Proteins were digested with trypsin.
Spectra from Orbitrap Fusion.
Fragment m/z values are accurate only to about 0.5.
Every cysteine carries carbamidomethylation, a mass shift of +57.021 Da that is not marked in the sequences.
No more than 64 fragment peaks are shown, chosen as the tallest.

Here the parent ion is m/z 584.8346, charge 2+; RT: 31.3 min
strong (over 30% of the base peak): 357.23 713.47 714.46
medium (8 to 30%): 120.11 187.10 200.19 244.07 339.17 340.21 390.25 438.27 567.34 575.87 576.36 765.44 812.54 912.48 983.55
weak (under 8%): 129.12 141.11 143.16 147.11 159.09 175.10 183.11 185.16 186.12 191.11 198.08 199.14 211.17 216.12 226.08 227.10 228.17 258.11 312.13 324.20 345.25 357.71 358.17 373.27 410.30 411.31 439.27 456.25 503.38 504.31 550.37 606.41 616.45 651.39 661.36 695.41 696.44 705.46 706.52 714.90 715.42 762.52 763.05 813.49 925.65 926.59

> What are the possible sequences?
QDLVPLLNEK, probability 0.99

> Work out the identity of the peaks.
y1 (147.11), y3 (390.25), y4 (503.38), y5 (616.45), y6 (713.47), y7 (812.54), y8 (925.65), b2 (244.07), b3 (357.23), b4 (456.25), y1-H2O (129.12), y2-H2O (258.11), y3-NH3 (373.27), y6-H2O (695.41), y6-NH3 (696.44), b2-H2O (226.08), b3-H2O (339.17), b3-NH3 (340.21), b4-H2O (438.27), b7-NH3 (762.52), a2 (216.12), prec-H2O²⁺ (575.87), y6+i (714.46), y7+i (813.49), y8+i (926.59)

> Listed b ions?
b2, b3 and b4.